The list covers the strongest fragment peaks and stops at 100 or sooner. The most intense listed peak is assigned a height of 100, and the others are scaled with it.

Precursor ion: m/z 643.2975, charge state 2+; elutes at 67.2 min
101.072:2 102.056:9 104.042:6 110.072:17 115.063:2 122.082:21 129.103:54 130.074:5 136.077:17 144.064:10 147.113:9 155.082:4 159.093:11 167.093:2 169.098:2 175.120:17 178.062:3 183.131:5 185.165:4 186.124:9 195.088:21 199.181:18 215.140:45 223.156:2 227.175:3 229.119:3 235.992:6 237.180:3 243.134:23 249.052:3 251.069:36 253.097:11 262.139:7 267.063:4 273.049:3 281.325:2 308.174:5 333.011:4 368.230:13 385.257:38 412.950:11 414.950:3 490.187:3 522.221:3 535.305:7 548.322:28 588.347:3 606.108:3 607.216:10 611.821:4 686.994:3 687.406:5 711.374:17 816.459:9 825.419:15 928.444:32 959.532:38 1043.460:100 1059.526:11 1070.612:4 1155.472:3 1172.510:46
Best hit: IEDCNYYPIR
ID confidence: 99%
Modified residues: none
Molecular formula: C57H84N14O18S
Calculated monoisotopic mass: 1284.5809 Da
Bonds covered: 8 of 9
Precursor neutral mass: 1284.580 Da
Explained peaks: 102.056 is immonium E, 136.077 is immonium Y, 175.120 is y1, 215.140 is a2, 243.134 is b2, 368.230 is y3-NH3, 385.257 is y3, 548.322 is y4, 711.374 is y5, 825.419 is y6, 928.444 is y7, 1043.460 is y8, 1155.472 is y9-NH3, 1172.510 is y9

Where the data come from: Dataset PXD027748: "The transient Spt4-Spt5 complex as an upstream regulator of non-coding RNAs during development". Taxonomy: Paramecium tetraurelia. The enzyme used for digestion was trypsin. The measurements were made on Q Exactive.